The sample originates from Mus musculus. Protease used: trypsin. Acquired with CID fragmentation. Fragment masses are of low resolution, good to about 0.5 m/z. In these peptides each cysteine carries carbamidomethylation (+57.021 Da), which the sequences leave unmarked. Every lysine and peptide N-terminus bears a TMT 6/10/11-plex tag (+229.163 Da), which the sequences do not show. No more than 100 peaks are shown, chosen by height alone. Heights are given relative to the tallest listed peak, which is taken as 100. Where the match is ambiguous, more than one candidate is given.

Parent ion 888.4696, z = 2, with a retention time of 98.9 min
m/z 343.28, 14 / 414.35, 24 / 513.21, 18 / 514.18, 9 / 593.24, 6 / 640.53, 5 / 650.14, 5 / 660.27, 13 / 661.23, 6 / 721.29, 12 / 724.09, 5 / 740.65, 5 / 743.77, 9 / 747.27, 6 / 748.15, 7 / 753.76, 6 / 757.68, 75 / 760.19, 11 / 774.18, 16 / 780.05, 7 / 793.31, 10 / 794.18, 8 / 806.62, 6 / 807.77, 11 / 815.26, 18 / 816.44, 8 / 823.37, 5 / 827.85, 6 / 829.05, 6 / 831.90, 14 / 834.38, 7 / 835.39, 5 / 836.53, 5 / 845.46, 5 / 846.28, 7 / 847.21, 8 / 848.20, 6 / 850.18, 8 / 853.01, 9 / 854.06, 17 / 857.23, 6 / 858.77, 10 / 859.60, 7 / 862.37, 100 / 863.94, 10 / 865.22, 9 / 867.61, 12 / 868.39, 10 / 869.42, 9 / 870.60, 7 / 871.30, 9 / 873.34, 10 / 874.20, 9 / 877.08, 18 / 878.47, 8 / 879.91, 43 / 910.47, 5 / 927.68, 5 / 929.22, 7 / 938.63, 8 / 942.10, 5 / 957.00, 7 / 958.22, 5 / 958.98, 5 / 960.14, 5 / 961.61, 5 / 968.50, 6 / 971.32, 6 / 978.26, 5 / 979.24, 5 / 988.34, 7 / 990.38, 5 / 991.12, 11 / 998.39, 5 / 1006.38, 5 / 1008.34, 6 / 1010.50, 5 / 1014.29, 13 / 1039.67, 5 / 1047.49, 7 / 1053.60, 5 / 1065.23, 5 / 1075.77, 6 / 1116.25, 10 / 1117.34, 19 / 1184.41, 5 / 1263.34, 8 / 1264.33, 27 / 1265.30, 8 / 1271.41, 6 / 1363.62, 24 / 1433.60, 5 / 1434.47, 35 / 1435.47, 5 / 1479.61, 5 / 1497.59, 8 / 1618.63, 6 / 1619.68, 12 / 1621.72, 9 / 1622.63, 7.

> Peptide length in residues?
Length: 13 residues.

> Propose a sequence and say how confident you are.
1. IAVFSSYWSSRPF | 99%

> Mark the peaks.
343.28 b1, 414.35 b2, 513.21 b3, 593.24 y5, 660.27 b4, 661.23 b4+i, 747.27 b5, 757.68 b11^2, 834.38 b6, 835.39 b6+i, 1116.25 y9, 1263.34 y10, 1433.60 y12